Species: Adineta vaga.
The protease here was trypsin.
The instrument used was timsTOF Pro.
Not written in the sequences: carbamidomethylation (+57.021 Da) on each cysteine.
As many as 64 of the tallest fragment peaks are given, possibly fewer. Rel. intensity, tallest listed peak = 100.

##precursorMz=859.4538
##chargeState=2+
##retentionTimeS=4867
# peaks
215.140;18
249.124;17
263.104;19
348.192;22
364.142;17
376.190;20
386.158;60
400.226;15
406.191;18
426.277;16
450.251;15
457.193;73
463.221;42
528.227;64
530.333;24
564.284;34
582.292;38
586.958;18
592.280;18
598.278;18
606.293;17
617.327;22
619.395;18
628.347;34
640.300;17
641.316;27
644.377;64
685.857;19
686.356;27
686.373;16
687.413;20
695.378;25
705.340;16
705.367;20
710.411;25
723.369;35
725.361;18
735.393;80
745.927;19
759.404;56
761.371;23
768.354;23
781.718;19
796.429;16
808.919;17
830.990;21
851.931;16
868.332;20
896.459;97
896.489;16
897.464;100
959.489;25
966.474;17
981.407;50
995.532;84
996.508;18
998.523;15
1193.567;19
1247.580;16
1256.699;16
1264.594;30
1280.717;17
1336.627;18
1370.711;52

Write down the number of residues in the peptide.
Residue count: 14.

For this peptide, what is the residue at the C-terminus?
Arginine (R)

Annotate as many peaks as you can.
y7 isotope 897.464
y7 896.459
y8 995.532
y12++ 735.393
y5 644.377
y6 759.404
y11 1370.711
b4 463.221
b6 723.369
y10++ 628.347
y11++ isotope 686.356
a6 695.378
b8 959.489
y4 530.333
b3 348.192
b6-H2O 705.367
internal-DFL 376.190
y11++ 685.857
b5-H2O 592.280
b2 249.124
y13++ 808.919
y3-NH3 400.226

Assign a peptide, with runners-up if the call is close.
TFVDFLVHDNIELR (confidence 99%)